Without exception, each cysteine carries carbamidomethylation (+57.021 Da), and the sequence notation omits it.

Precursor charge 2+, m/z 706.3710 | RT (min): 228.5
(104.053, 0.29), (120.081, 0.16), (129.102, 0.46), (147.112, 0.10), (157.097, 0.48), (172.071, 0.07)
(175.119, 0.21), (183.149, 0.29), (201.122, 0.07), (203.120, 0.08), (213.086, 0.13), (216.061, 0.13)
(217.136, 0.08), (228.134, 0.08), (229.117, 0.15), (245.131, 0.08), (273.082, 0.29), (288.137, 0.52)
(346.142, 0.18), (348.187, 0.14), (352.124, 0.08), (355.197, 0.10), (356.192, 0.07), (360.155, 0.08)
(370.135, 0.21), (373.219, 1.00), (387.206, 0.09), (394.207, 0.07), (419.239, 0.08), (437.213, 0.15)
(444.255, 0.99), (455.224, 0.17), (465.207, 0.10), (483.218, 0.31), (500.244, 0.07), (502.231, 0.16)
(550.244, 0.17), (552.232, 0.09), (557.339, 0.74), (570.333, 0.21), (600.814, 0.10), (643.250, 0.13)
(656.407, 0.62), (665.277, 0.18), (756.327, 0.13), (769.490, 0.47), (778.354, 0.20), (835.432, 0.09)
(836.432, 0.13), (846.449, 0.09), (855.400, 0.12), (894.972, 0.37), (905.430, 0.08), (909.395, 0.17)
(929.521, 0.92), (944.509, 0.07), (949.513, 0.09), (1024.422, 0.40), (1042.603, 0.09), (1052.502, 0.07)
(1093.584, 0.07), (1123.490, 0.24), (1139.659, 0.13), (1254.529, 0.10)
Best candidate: (carb)-GDGPICLVLAPTR
Chance of being right: 0.99
Mods: carbamylation on the N-terminus; Molecular formula: C60H102N18O19S; Bonds covered: 10 of 12; Observed mass: 1410.727 Da; Residues whose order the peaks leave open: G1-D2, P11-T12
Peak annotations: 175.119 -> y1; 216.061 -> b2; 273.082 -> b3; 352.124 -> b4-H2O; 356.192 -> y3-NH3; 370.135 -> b4; 373.219 -> y3; 387.206 -> internal ICL; 444.255 -> y4; 455.224 -> a5; 465.207 -> b5-H2O; 483.218 -> b5; 557.339 -> y5; 570.333 -> y10++; 643.250 -> b6; 656.407 -> y6; 756.327 -> b7; 769.490 -> y7; 855.400 -> b8; 929.521 -> y8; 1042.603 -> y9; 1139.659 -> y10

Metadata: Sample from Homo sapiens. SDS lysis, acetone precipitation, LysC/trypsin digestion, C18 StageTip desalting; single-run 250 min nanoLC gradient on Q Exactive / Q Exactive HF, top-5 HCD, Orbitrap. Conditions of this sample: material: cell line; strain: 59M. Peptides were generated by digestion with trypsin. Spectra were acquired by HCD fragmentation.